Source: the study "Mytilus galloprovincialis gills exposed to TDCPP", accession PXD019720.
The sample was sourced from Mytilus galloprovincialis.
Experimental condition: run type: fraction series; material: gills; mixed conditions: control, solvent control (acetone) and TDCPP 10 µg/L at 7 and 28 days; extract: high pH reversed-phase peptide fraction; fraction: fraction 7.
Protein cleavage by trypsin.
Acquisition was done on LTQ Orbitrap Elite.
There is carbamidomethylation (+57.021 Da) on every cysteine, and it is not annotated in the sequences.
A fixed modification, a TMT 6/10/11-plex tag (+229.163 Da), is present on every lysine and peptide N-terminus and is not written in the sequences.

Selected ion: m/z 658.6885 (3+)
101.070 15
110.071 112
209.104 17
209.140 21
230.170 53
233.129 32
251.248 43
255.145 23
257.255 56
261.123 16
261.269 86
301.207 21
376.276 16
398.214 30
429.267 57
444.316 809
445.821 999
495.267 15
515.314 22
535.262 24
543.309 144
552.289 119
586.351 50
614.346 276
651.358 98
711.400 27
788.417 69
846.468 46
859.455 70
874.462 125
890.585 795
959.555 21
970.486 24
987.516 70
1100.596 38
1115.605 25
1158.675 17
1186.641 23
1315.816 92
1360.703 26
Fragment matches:
| m/z | ion |
|---|---|
| 101.070 | imm Q |
| 110.071 | imm H |
| 230.170 | intact tag |
| 255.145 | y2-NH3+ |
| 301.207 | b1+ |
| 398.214 | y4+ |
| 429.267 | b2+ |
| 495.267 | y5+ |
| 515.314 | a3+ |
| 535.262 | y6-NH3+ |
| 543.309 | b3+ |
| 552.289 | y6+ |
| 586.351 | a4+ |
| 614.346 | b4+ |
| 651.358 | y7+ |
| 711.400 | b5+ |
| 788.417 | y8+ |
| 846.468 | a6+ |
| 859.455 | y9+ |
| 874.462 | b6+ |
| 970.486 | y10-NH3+ |
| 987.516 | y10+ |
| 1100.596 | y11+ |
| 1115.605 | b8+ |
| 1186.641 | b9+ |
| 1360.703 | y13+ |
Rank 1: AQNAPYLQAHVGPS(-18.01)GPR (prob. 85%)
Mods: dehydration on S14
Molecular formula: C85[13C]4H137N26[15N]O24
Theoretical neutral mass: 1973.0434 Da
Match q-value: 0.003
Protein: Collagen, type II, alpha (MGAL_10B034337, A0A8B6FD83)
Taxon: Mytilus galloprovincialis
Observed mass: 1973.044 Da
Stretches of unproven order: S14-R17